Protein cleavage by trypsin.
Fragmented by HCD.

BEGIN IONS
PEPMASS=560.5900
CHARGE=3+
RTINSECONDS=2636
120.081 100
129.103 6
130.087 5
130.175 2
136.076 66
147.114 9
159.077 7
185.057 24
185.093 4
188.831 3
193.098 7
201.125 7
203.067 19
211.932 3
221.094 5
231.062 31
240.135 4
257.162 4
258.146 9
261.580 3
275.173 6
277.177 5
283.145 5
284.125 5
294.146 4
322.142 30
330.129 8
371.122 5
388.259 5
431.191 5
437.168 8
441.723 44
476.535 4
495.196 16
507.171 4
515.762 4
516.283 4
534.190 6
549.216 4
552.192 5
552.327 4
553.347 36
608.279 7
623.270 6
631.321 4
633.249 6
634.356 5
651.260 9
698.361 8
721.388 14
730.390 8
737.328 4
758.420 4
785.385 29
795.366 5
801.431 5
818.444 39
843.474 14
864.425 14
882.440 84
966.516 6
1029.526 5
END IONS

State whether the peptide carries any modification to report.
Yes. Modification(s): oxidation on M10.

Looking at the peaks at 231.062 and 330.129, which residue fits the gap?
The residue matching the gap of 99.067 is valine (V), residue mass 99.068.

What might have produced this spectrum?
DDVTGYFPSM[Oxidation]YLQK
Confidence in the match: 90%

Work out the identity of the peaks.
120.08 (F immonium) | 129.10 (y1-H2O) | 130.09 (y1-NH3) | 136.08 (Y immonium) | 147.11 (y1) | 159.08 (TG internal) | 185.09 (PS internal) | 193.10 (GY-CO internal) | 201.13 (VT internal) | 203.07 (a2) | 221.09 (GY internal) | 231.06 (b2) | 257.16 (y2-H2O) | 258.15 (y2-NH3) | 275.17 (y2) | 322.14 (TGY internal) | 330.13 (b3) | 388.26 (y3) | 441.72 (y7++) | 495.20 (PSM[Oxidation]Y internal) | 608.28 (PSM[Oxidation]YL internal) | 623.27 (a6) | 633.25 (b6-H2O) | 634.36 (y5-CH4SO) | 651.26 (b6) | 698.36 (y5) | 721.39 (y6-CH4SO) | 785.39 (y6) | 818.44 (y7-CH4SO) | 864.43 (y7-H2O) | 882.44 (y7) | 1029.53 (y8)

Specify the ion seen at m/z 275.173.
m/z 275.173, ion y2, the last 2 residues (QK), charge 1+.

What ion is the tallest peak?
The ion F immonium gives the peak at m/z 120.081; it corresponds to the immonium ion of phenylalanine.

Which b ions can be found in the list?
b2, b3 and b6.